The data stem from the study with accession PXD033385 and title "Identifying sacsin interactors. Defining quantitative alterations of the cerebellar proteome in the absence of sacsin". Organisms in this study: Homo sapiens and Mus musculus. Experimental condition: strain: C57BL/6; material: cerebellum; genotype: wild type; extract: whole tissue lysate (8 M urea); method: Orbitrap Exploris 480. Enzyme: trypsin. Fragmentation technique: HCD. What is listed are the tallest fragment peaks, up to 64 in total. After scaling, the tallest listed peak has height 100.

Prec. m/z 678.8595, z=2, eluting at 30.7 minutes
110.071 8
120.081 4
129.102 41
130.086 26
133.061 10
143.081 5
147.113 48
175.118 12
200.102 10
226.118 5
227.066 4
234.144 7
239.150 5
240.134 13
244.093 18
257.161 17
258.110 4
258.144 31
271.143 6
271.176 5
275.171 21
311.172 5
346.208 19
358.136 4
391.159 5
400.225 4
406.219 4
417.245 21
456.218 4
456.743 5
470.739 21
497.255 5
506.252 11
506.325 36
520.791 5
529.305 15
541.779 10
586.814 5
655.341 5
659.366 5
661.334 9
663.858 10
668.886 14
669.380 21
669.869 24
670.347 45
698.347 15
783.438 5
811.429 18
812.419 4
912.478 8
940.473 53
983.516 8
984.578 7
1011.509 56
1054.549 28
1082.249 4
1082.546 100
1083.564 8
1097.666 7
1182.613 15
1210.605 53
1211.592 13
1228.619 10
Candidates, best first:
* SPDRLELEAAQK (0.99)
PTMs: none
Molecular formula: C57H97N17O21
Error: -0.0 ppm
Matched intensity: 70%
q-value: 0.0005
Measured neutral mass: 1355.704 Da
Peak labels: y1 = 147.11, y2 = 275.17, y3 = 346.21, y4 = 417.25, y6 = 659.37, y9^2 = 529.31, y10^2 = 586.81, b4 = 456.22, b6 = 698.35, b7 = 811.43, b7^2 = 406.22, b8 = 940.47, b8^2 = 470.74, b9 = 1011.51, b10 = 1082.55, b10^2 = 541.78, b11 = 1210.61, y1-18 = 129.10, y1-17 = 130.09, y2-18 = 257.16, y2-17 = 258.14, y9-17^2 = 520.79, b9-18^2 = 497.26, a7 = 783.44, a8 = 912.48, a9 = 983.52, a10 = 1054.55, a11 = 1182.61, precursor-17^2 = 670.35, int AA = 143.08, int AQ = 200.10